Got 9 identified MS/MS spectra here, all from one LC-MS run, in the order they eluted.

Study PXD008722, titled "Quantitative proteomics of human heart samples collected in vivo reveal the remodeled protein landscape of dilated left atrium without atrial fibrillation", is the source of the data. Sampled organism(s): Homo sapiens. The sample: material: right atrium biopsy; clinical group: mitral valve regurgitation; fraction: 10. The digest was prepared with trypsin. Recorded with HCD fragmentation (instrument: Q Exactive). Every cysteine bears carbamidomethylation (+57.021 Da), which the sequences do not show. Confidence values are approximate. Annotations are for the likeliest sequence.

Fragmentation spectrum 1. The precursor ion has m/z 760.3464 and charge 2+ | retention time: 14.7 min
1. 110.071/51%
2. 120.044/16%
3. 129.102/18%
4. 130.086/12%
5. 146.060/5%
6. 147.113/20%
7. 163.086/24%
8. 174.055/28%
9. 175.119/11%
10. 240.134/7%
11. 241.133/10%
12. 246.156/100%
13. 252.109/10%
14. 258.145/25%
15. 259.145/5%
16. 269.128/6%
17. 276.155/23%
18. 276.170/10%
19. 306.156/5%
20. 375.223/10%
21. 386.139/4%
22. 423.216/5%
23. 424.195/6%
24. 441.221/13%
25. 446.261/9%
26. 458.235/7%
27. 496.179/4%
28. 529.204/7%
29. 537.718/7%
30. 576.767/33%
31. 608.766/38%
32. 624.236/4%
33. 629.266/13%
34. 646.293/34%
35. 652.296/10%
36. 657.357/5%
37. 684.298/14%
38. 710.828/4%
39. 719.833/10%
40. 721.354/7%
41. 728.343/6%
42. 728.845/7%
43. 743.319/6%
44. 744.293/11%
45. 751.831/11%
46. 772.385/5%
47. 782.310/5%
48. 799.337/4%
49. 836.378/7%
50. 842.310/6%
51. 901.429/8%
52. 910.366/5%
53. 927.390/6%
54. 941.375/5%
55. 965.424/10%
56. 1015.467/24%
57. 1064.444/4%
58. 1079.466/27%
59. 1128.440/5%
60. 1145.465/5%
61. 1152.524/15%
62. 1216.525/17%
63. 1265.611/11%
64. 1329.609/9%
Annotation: {"y1": 147.113, "y2": 276.155, "y3": 375.223, "y4": 446.261, "y6": 721.354, "y7": 836.378, "y8": 965.424, "y9": 1079.466, "y10": 1216.525, "y10++": 608.766, "y11": 1329.609, "b3": 441.221, "b6": 799.337, "b7": 927.390, "b8++": 537.718, "b9": 1145.465, "y1-H2O": 129.102, "y1-NH3": 130.086, "y2-H2O": 258.145, "y6-CH4SO": 657.357, "y7-CH4SO": 772.385, "y8-CH4SO": 901.429, "y9-CH4SO": 1015.467, "y10-CH4SO": 1152.524, "y10-CH4SO++": 576.767, "y11-CH4SO": 1265.611, "b3-H2O": 423.216, "b6-NH3": 782.310, "b7-NH3": 910.366, "b8-NH3++": 529.204, "b9-NH3": 1128.440, "a1": 163.086, "a2": 276.170, "prec-CH4SO++": 728.343, "prec-NH3++": 751.831, "internal HN": 252.109, "internal HNED": 496.179, "H immonium": 110.071, "prec-CH4SO++ 13C": 728.845}
Match: W(+3.99)LHNEDQM(+15.99)AVEK 90%
Calculated monoisotopic mass: 1518.6773 Da
Cleavages seen: 11 of 11
Observed mass: 1518.678 Da

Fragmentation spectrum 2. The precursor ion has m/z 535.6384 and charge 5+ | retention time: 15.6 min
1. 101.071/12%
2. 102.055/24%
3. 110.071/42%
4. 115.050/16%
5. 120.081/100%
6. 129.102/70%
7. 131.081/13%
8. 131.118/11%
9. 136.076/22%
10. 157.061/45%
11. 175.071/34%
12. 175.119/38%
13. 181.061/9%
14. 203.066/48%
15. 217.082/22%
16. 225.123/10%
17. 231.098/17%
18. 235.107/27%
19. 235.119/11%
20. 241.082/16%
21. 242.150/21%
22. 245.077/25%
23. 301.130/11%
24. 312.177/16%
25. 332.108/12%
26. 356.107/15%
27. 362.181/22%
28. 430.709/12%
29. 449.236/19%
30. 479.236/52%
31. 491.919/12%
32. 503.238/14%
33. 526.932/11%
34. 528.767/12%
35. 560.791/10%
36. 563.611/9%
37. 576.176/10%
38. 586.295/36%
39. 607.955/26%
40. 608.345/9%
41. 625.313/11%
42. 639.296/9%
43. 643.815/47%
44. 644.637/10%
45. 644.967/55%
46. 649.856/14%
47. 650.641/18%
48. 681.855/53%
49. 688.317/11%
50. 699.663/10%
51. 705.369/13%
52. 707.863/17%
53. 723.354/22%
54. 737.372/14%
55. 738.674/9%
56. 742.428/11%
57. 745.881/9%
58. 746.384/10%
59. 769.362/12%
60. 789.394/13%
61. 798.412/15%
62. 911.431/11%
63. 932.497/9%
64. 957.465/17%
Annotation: {"y1": 175.119, "y2": 312.177, "y3": 449.236, "y3++": 225.123, "y4": 586.295, "y5": 723.354, "y5++": 362.181, "y6++": 430.709, "y7": 957.465, "y7++": 479.236, "y8++": 528.767, "y10++": 643.815, "y11++": 707.863, "y12++": 789.394, "y14++": 911.431, "y14+++": 607.955, "y15+++": 650.641, "y16+++": 699.663, "b2": 203.066, "b3": 332.108, "b5": 576.176, "a2": 175.071, "internal DE-CO": 217.082, "internal TE": 231.098, "internal PH": 235.119, "internal DE": 245.077, "Q immonium": 101.071, "E immonium": 102.055, "H immonium": 110.071, "F immonium": 120.081, "Y immonium": 136.076}
Match: SDEEDFQDEYKTEVPHHHHHR at M+2 99%
Calculated monoisotopic mass: 2671.1436 Da
Cleavages seen: 16 of 20
Observed mass: 2673.156 Da (M+2 peak)

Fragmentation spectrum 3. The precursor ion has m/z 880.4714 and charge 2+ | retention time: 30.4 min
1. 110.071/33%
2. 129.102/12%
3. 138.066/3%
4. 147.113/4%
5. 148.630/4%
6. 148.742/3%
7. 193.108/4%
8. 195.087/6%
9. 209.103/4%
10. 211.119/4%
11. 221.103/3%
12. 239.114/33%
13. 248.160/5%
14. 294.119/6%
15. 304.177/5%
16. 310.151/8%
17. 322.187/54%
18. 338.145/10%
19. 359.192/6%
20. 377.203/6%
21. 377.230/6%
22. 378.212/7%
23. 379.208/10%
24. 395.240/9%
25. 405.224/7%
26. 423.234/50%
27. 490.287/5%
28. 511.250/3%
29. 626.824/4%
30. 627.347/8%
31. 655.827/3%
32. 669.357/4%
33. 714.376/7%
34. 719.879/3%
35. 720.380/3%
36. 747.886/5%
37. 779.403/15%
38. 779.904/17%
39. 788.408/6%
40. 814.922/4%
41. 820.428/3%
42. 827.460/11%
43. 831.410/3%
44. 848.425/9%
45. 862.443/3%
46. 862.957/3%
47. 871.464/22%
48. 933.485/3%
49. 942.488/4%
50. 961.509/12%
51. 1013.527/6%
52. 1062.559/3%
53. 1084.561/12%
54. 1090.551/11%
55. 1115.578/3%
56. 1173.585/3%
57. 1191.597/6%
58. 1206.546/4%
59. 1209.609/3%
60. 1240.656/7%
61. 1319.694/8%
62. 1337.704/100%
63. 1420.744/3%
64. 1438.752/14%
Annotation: {"y1": 147.113, "y2": 248.160, "y3": 377.203, "y4": 490.287, "y5": 627.347, "y6": 714.376, "y7": 827.460, "y8": 942.488, "y9": 1013.527, "y10": 1084.561, "y12": 1240.656, "y13": 1337.704, "y13++": 669.357, "y14": 1438.752, "y14++": 719.879, "y15++": 788.408, "b3": 322.187, "b4": 423.234, "b10": 933.485, "y1-H2O": 129.102, "y3-H2O": 359.192, "y13-H2O": 1319.694, "y14-H2O": 1420.744, "y15-H2O++": 779.403, "y16-H2O++": 814.922, "b3-H2O": 304.177, "b4-H2O": 405.224, "b12-H2O": 1115.578, "b13-H2O++": 626.824, "b15-H2O++": 747.886, "a4": 395.240, "prec-H2O++": 871.464, "internal AH": 209.103, "internal HT-CO": 211.119, "internal HT-H2O": 221.103, "internal HT": 239.114, "internal AHT": 310.151, "internal PGVAAD": 511.250, "H immonium": 110.071, "y14++ 13C": 720.380, "y15-H2O++ 13C": 779.904}
Match: IAHTPGVAADLSHIETK 99%
Calculated monoisotopic mass: 1758.9264 Da
Cleavages seen: 14 of 16
Observed mass: 1758.928 Da
Peptide ends: one end was not made by the enzyme

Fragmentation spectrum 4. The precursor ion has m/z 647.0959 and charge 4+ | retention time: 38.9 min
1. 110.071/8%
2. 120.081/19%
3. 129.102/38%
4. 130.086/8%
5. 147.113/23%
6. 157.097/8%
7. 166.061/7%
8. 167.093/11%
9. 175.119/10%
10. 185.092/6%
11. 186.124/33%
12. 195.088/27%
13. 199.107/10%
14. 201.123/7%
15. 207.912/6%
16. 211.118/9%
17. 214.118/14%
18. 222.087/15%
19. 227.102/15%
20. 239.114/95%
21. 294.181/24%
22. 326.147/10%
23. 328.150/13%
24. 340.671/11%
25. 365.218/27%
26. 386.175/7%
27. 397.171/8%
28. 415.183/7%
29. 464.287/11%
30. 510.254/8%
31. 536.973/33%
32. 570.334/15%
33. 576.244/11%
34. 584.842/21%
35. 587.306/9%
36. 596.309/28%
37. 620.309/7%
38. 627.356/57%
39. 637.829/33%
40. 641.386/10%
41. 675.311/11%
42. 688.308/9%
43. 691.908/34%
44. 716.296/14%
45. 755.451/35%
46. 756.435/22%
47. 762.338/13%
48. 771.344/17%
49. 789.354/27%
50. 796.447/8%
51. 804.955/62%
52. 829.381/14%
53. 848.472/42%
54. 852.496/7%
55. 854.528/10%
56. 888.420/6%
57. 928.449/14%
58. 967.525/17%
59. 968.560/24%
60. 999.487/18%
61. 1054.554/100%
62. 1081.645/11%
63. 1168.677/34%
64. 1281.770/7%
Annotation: {"y1": 175.119, "y5": 570.334, "y6": 627.356, "y7": 755.451, "y9": 968.560, "y10": 1081.645, "y11": 1168.677, "y11++": 584.842, "y12": 1281.770, "y12++": 641.386, "y13++": 691.908, "y14++": 756.435, "y15++": 804.955, "y15+++": 536.973, "y16++": 848.472, "b2": 214.118, "b6": 688.308, "b7": 789.354, "b8": 888.420, "y15-NH3++": 796.447, "b7-H2O": 771.344, "b7-H2O++": 386.175, "a2": 186.124, "internal SP-CO": 157.097, "internal SP": 185.092, "internal PE-CO": 199.107, "internal TV": 201.123, "internal PE": 227.102, "internal PET": 328.150, "internal SPET": 415.183}
Match: NVKEGCTVSPETISLNVKGPGLQR at M+2 99%
Calculated monoisotopic mass: 2582.3486 Da
Cleavages seen: 15 of 23
Observed mass: 2584.354 Da (M+2 peak)

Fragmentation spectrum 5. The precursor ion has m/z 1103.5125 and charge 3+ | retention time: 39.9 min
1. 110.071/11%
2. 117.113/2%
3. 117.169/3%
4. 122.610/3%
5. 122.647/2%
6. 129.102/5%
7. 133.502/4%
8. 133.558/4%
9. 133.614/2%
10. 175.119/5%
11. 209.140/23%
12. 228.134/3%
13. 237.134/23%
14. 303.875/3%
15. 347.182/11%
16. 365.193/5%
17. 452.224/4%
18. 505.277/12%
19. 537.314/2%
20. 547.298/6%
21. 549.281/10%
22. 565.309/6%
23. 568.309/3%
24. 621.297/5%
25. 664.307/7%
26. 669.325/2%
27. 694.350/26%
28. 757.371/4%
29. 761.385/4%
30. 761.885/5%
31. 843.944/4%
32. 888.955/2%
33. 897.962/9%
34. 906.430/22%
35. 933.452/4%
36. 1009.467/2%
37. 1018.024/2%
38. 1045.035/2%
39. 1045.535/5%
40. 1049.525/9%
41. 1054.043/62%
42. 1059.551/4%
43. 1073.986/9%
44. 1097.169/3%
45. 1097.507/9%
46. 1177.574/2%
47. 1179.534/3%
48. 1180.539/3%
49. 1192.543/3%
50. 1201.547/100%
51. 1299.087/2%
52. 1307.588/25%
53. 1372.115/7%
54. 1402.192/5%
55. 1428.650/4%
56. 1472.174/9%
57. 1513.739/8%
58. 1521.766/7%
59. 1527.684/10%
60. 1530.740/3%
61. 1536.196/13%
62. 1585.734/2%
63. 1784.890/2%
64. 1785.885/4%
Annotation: {"y1": 175.119, "y5": 549.281, "y6": 664.307, "y19++": 1073.986, "y22++": 1201.547, "y24++": 1307.588, "y25++": 1372.115, "y26++": 1428.650, "y27++": 1472.174, "y28++": 1536.196, "y29++": 1585.734, "b2": 237.134, "b3": 365.193, "b4": 452.224, "b5": 565.309, "b6": 694.350, "b8": 906.430, "y22-H2O++": 1192.543, "y28-NH3++": 1527.684, "b3-H2O": 347.182, "b5-H2O": 547.298, "b12-NH3++": 621.297, "a2": 209.140, "a5": 537.314, "prec-H2O+++": 1097.169, "prec-NH3+++": 1097.507, "internal VQ": 228.134, "H immonium": 110.071}
Match: HVQSLEPDPGTPGSERTEALYYTDDTAMAR at M+1 90%
Calculated monoisotopic mass: 3306.5099 Da
Cleavages seen: 11 of 29
Observed mass: 3307.516 Da (M+1 peak)

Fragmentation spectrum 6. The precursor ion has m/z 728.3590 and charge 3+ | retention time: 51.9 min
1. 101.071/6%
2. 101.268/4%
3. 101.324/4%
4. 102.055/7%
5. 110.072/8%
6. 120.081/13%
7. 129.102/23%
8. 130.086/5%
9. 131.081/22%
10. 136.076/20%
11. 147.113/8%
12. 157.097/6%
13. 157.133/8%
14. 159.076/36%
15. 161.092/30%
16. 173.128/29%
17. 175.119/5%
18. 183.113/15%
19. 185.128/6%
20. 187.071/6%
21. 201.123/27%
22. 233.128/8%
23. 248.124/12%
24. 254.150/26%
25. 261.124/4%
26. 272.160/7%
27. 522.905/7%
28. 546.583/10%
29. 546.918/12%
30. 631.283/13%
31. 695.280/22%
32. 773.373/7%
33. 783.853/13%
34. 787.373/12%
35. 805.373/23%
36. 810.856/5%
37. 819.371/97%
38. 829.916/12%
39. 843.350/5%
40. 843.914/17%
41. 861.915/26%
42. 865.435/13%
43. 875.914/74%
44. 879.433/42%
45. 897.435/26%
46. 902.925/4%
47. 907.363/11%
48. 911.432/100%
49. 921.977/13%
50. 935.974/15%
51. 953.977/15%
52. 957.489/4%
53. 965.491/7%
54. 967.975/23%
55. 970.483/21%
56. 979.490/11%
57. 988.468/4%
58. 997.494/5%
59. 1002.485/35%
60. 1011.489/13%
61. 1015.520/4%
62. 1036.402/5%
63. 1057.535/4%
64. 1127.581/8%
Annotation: {"y2": 161.092, "y3": 248.124, "b5": 695.280, "b7": 907.363, "b8": 1036.402, "b12++": 783.853, "b13++": 819.371, "b14++": 875.914, "b15++": 911.432, "b16++": 967.975, "b17++": 1011.489, "y17-NH3++": 935.974, "b5-CH4SO": 631.283, "b13-NH3++": 810.856, "b15-NH3++": 902.925, "b17-H2O++": 1002.485, "internal SA-CO": 131.081, "internal AI-CO": 157.133, "internal SA": 159.076, "internal LS-CO": 173.128, "internal LS-H2O": 183.113, "internal AI": 185.128, "internal LS": 201.123, "internal ALS-H2O": 254.150, "internal ALS": 272.160, "E immonium": 102.055, "F immonium": 120.081}
Match: FM(+15.99)ERDPDELRFNAIALSAA at M+1 99%
Calculated monoisotopic mass: 2181.0525 Da
Cleavages seen: 9 of 18
Observed mass: 2182.055 Da (M+1 peak)

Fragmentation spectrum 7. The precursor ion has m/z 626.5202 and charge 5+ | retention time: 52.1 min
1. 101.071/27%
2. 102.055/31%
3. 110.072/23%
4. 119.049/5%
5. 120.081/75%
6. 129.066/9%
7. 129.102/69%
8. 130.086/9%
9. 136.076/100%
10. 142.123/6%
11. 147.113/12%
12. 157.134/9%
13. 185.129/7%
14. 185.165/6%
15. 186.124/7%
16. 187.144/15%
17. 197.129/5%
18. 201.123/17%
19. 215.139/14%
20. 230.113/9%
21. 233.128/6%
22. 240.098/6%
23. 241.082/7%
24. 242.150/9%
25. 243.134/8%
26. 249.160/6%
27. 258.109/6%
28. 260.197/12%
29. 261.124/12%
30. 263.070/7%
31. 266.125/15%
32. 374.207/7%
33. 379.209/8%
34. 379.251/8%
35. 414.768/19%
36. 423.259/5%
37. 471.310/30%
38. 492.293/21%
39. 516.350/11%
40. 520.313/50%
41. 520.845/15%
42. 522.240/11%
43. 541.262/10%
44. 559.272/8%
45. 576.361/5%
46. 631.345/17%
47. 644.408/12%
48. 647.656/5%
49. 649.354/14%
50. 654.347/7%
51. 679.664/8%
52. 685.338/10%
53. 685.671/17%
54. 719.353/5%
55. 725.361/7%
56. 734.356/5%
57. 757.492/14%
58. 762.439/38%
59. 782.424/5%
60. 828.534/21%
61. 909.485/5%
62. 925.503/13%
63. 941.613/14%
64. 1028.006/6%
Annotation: {"y1": 147.113, "y2": 260.197, "y3": 423.259, "y4": 520.313, "y5": 649.354, "y6": 762.439, "y7": 925.503, "b2": 266.125, "b3": 379.209, "b4": 492.293, "b16+++": 685.338, "b17+++": 734.356, "y1-H2O": 129.102, "y1-NH3": 130.086, "internal LE-CO": 215.139, "internal EQ-CO": 230.113, "internal PY-CO": 233.128, "internal EQ-H2O": 240.098, "internal QI": 242.150, "internal LE": 243.134, "internal EQ": 258.109, "internal PY": 261.124, "internal PYL": 374.207, "Q immonium": 101.071, "E immonium": 102.055, "H immonium": 110.072, "F immonium": 120.081, "Y immonium": 136.076, "b16+++ 13C": 685.671}
Match: HQILPKEQWTKYEEENFYLEPYLK at M+3 90%
Calculated monoisotopic mass: 3124.5546 Da
Cleavages seen: 11 of 23
Observed mass: 3127.565 Da (M+3 peak)

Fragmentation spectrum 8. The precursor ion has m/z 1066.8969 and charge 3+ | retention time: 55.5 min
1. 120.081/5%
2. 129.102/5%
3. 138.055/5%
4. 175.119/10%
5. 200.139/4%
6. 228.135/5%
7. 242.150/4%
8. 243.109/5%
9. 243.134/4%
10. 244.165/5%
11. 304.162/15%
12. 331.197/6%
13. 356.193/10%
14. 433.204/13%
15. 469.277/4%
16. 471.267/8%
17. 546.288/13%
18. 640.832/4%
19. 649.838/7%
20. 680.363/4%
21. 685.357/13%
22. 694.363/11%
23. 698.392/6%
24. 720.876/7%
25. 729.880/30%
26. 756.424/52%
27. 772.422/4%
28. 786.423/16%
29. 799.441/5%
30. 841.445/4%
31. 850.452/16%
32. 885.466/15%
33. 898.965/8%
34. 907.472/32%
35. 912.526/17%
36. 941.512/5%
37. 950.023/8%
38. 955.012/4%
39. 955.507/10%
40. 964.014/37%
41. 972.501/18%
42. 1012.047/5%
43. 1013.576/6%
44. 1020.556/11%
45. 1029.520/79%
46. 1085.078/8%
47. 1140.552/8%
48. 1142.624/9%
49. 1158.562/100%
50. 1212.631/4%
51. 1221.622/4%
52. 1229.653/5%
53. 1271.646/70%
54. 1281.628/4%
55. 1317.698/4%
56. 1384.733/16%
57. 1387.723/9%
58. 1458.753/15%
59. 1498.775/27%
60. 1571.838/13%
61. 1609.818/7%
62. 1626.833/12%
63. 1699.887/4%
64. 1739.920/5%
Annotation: {"y1": 175.119, "y2": 304.162, "y3": 433.204, "y4": 546.288, "y6": 756.424, "y7": 885.466, "y8": 972.501, "y9": 1029.520, "y10": 1158.562, "y11": 1271.646, "y12": 1384.733, "y13": 1498.775, "y14": 1626.833, "y15": 1739.920, "b4": 471.267, "b6": 698.392, "b7": 799.441, "b8": 912.526, "b9": 1013.576, "b10": 1142.624, "b11": 1229.653, "b13": 1387.723, "b13++": 694.363, "b14": 1458.753, "b14++": 729.880, "b15": 1571.838, "b15++": 786.423, "b16": 1699.887, "b16++": 850.452, "b17++": 907.472, "b18++": 964.014, "b19++": 1020.556, "b20++": 1085.078, "b23++": 1221.622, "y10-H2O": 1140.552, "y14-NH3": 1609.818, "b11-NH3": 1212.631, "b12-H2O++": 649.838, "b13-H2O++": 685.357, "b14-H2O++": 720.876, "b16-H2O++": 841.445, "b17-NH3++": 898.965, "b18-H2O++": 955.012, "b18-NH3++": 955.507, "b19-NH3++": 1012.047, "b25-H2O++": 1317.698, "internal KA": 200.139, "internal LN": 228.135, "internal LQ": 242.150, "internal QN": 243.109, "internal IE": 243.134, "internal LQN": 356.193, "internal LQNL": 469.277}
Match: RKADLNTITESSAALQNLIEGSEPILEER at M+1 98%
Calculated monoisotopic mass: 3196.6575 Da
Cleavages seen: 22 of 28
Observed mass: 3197.669 Da (M+1 peak)

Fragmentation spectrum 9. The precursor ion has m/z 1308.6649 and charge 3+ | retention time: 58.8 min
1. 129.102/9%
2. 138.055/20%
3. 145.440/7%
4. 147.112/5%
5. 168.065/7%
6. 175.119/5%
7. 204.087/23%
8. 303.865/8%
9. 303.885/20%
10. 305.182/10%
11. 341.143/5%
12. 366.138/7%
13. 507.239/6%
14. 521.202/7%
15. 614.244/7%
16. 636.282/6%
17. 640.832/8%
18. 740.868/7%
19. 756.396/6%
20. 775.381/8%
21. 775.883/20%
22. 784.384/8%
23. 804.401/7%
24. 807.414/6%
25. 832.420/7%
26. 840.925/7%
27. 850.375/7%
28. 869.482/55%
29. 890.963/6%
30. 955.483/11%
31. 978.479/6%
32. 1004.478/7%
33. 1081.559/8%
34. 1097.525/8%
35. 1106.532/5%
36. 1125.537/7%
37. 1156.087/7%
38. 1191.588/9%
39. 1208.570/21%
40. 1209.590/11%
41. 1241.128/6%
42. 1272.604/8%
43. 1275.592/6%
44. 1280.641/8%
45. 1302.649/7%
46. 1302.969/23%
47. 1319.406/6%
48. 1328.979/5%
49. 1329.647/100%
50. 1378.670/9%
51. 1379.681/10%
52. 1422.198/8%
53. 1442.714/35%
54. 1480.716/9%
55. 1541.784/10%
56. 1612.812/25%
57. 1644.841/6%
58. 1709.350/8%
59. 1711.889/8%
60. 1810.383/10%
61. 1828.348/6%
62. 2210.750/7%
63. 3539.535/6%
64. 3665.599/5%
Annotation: {"y1": 147.112, "y3": 305.182, "y5": 507.239, "y6": 636.282, "y8": 850.375, "y9": 978.479, "y10": 1125.537, "y11": 1272.604, "y12": 1329.647, "y13": 1442.714, "y14": 1541.784, "y15": 1612.812, "y16": 1711.889, "b8": 756.396, "b9": 869.482, "b11": 1081.559, "b14": 1280.641, "b14++": 640.832, "b16": 1480.716, "b16++": 740.868, "b17++": 784.384, "b18++": 840.925, "b23++": 1106.532, "b24++": 1156.087, "b25++": 1191.588, "b26++": 1241.128, "y1-H2O": 129.102, "y18-H2O++": 955.483, "b17-H2O++": 775.381, "b17-NH3++": 775.883, "b18-NH3++": 832.420, "b23-H2O++": 1097.525, "prec-NH3+++": 1302.649, "internal PDGA": 341.143}
Match: RTGPAATTLPDGAAAESLVESSEVAVIGFFKDVESDSAK at M+1 99%
Calculated monoisotopic mass: 3921.9484 Da
Cleavages seen: 20 of 38
Observed mass: 3922.973 Da (M+1 peak)